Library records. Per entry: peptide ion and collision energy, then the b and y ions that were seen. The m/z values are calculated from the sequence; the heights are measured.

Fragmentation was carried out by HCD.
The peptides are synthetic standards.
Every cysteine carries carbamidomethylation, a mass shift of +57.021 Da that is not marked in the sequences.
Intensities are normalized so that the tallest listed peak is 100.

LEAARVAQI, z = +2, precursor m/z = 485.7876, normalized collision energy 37
132.102=9 y(1); 243.134=36 b(2); 260.160=3 y(2); 314.171=5 b(3); 541.309=9 b(5); 586.367=3 y(5); 640.378=7 b(6); 657.404=12 y(6); 711.415=28 b(7); 728.441=100 y(7);
839.473=17 b(8); 857.484=44 y(8)

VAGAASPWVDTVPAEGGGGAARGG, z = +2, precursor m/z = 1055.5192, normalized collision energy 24
171.113=1 b(2); 228.134=2 b(3); 289.162=2 y(3); 299.171=5 b(4); 360.199=2 y(4); 370.208=5 b(5); 431.236=1 y(5); 457.241=9 b(6); 488.258=1 y(6); 545.279=1 y(7);
554.293=2 b(7); 602.300=2 y(8); 659.322=10 y(9); 740.373=6 b(8); 778.876=1 y(17)++; 788.365=3 y(10); 827.403=31 y(18)++; 839.441=11 b(9); 859.402=2 y(11); 870.919=12 y(19)++;
906.437=2 y(20)++; 941.956=1 y(21)++; 954.468=4 b(10); 956.454=100 y(12); 970.466=5 y(22)++; 989.492=1 b(22)++; 1005.985=1 y(23)++; 1018.003=1 b(23)++; 1055.516=86 b(11); 1055.523=86 y(13);
1154.584=15 b(12); 1156.571=10 y(14); 1271.597=25 y(15); 1322.674=1 b(14); 1370.666=9 y(16); 1451.717=1 b(15); 1556.745=3 y(17); 1653.798=27 y(18); 1740.830=6 y(19); 1811.867=1 y(20);
1821.877=1 b(21)

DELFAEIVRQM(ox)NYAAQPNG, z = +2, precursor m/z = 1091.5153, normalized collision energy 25
190.082=5 y(2); 245.077=2 b(2); 287.135=100 y(3); 358.161=4 b(3); 415.194=10 y(4); 486.231=3 y(5); 505.229=2 b(4); 557.268=5 y(6); 576.266=3 b(5); 705.309=4 b(6);
720.331=2 y(7); 731.853=2 b(12)++; 813.385=8 b(13)++; 818.393=3 b(7); 834.374=1 y(8); 848.904=8 b(14)++; 884.422=6 b(15)++; 917.461=3 b(8); 948.451=4 b(16)++; 1073.563=6 b(9);
1109.468=1 y(10); 1201.621=2 b(10); 1265.569=3 y(11); 1348.657=1 b(11); 1364.638=1 y(12); 1462.699=1 b(12)

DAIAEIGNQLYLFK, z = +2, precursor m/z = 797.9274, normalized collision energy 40
147.113=37 y(1); 187.071=67 b(2); 294.181=68 y(2); 300.155=100 b(3); 371.193=42 b(4); 407.265=40 y(3); 500.235=17 b(5); 570.329=47 y(4); 683.413=14 y(5); 784.384=1 b(8);
811.471=4 y(6); 912.442=1 b(9); 925.514=5 y(7); 982.536=25 y(8); 1095.620=11 y(9); 1224.662=4 y(10); 1295.699=4 y(11)

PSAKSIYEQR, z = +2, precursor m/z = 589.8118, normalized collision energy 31
175.119=11 y(1); 185.092=14 b(2); 256.129=21 b(3); 303.178=27 y(2); 384.224=13 b(4); 432.220=8 y(3); 462.251=8 y(7)++; 471.256=3 b(5); 497.769=16 y(8)++; 541.285=27 y(9)++;
584.340=3 b(6); 595.283=26 y(4); 708.367=24 y(5); 795.400=100 y(6); 876.446=3 b(8); 923.495=28 y(7); 994.532=24 y(8); 1081.564=23 y(9)

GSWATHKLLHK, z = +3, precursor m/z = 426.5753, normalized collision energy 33
145.061=42 b(2); 147.113=47 y(1); 284.172=44 y(2); 319.721=4 y(5)++; 331.140=3 b(3); 388.250=56 y(6)++; 397.256=20 y(3); 438.774=43 y(7)++; 474.293=100 y(8)++; 510.340=39 y(4);
566.307=2 b(10)++; 567.333=46 y(9)++; 610.849=2 y(10)++; 638.435=44 y(5); 775.494=20 y(6); 876.541=15 y(7); 947.578=7 y(8)

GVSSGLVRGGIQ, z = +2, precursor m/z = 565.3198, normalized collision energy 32
147.076=73 y(1); 157.097=45 b(2); 244.129=15 b(3); 260.160=6 y(2); 317.182=6 y(3); 331.161=1 b(4); 371.732=2 y(7)++; 374.203=4 y(4); 388.183=2 b(5); 400.243=5 y(8)++;
443.759=2 y(9)++; 487.275=3 y(10)++; 501.267=5 b(6); 530.305=34 y(5); 600.335=5 b(7); 629.373=72 y(6); 742.457=25 y(7); 756.436=7 b(8); 799.478=88 y(8); 813.458=1 b(9);
870.479=10 b(10); 886.510=53 y(9); 973.543=100 y(10); 983.563=19 b(11)

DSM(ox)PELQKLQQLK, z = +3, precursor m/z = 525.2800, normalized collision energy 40
147.113=100 y(1); 203.066=41 b(2); 260.197=46 y(2); 350.102=21 b(3); 379.250=9 y(6)++; 388.255=21 y(3); 443.279=4 y(7)++; 499.821=22 y(8)++; 516.314=47 y(4); 564.343=13 y(9)++;
612.869=93 y(10)++; 629.398=77 y(5); 686.387=3 y(11)++; 757.493=60 y(6); 885.552=26 y(7); 998.636=39 y(8); 1127.678=14 y(9)

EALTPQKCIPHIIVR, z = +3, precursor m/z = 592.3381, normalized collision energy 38
175.119=30 y(1); 201.087=41 b(2); 314.171=8 b(3); 319.211=3 y(5)++; 367.737=9 y(6)++; 387.271=14 y(3); 415.219=3 b(4); 500.355=21 y(4); 512.271=8 b(5); 568.342=12 y(9)++;
637.414=9 y(5); 680.898=11 y(11)++; 734.467=100 y(6); 847.551=15 y(7); 1007.582=29 y(8); 1135.677=18 y(9); 1263.735=2 y(10)

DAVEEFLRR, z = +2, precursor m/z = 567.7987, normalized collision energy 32
175.119=34 y(1); 187.071=23 b(2); 286.140=12 b(3); 296.190=10 y(4)++; 331.220=2 y(2); 360.711=19 y(5)++; 415.182=4 b(4); 425.233=6 y(6)++; 444.304=2 y(3); 474.767=13 y(7)++;
510.285=100 y(8)++; 544.225=3 b(5); 591.373=7 y(4); 691.293=2 b(6); 720.415=6 y(5); 849.458=10 y(6); 948.526=2 y(7); 960.479=14 b(8)

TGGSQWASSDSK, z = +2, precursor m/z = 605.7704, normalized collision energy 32
147.113=9 y(1); 159.076=37 b(2); 216.098=36 b(3); 234.145=49 y(2); 303.130=12 b(4); 349.172=11 y(3); 390.680=1 y(7)++; 431.188=11 b(5); 436.204=23 y(4); 454.709=2 y(8)++;
498.225=2 y(9)++; 523.236=63 y(5); 594.273=96 y(6); 617.268=7 b(6); 688.305=4 b(7); 775.337=1 b(8); 780.352=100 y(7); 908.411=15 y(8); 995.443=14 y(9); 1052.464=20 y(10);
1109.486=12 y(11)

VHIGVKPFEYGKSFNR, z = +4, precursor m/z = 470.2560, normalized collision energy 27
175.119=10 y(1); 237.135=57 b(2); 262.135=6 y(4)++; 289.162=4 y(2); 317.705=2 b(6)++; 326.182=3 y(5)++; 350.219=18 b(3); 354.693=3 y(6)++; 390.882=2 b(10)+++; 407.240=10 b(4);
415.540=38 y(10)+++; 436.225=21 y(7)++; 436.230=21 y(3); 458.238=9 y(11)+++; 500.746=8 y(8)++; 506.309=11 b(5); 510.268=32 y(13)+++; 523.262=28 y(4); 547.963=100 y(14)+++; 574.280=17 y(9)++;
593.649=23 y(15)+++; 614.330=5 b(11)++; 622.807=55 y(10)++; 634.404=3 b(6); 651.357=8 y(5); 686.854=7 y(11)++; 708.379=5 y(6); 736.388=3 y(12)++; 764.899=8 y(13)++; 871.442=4 y(7);
1000.485=3 y(8)

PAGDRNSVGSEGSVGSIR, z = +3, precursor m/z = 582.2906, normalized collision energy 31
169.097=18 b(2); 175.119=9 y(1); 226.119=6 b(3); 266.166=3 y(5)++; 306.148=2 b(6)++; 341.146=4 b(4); 349.664=26 b(7)++; 375.235=6 y(3); 399.199=19 b(8)++; 427.709=13 b(9)++;
432.257=67 y(4); 446.230=3 y(9)++; 471.225=19 b(10)++; 474.741=3 y(10)++; 497.247=3 b(5); 531.325=26 y(5); 535.747=26 b(11)++; 564.257=21 b(12)++; 607.773=7 b(13)++; 618.357=21 y(6);
675.378=75 y(7); 685.818=2 b(15)++; 698.322=14 b(7); 702.863=7 y(14)++; 760.377=5 y(15)++; 788.887=84 y(16)++; 797.390=18 b(8); 804.421=18 y(8); 824.406=100 y(17)++; 854.411=15 b(9);
891.453=14 y(9); 941.444=8 b(10); 948.474=44 y(10); 1070.486=4 b(11)

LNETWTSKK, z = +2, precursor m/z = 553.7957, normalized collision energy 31
147.113=52 y(1); 228.134=95 b(2); 275.208=14 y(2); 357.177=27 b(3); 362.240=20 y(3); 440.232=14 y(7)++; 458.225=10 b(4); 463.287=32 y(4); 497.254=100 y(8)++; 649.367=59 y(5);
750.414=70 y(6); 879.457=98 y(7); 993.500=54 y(8)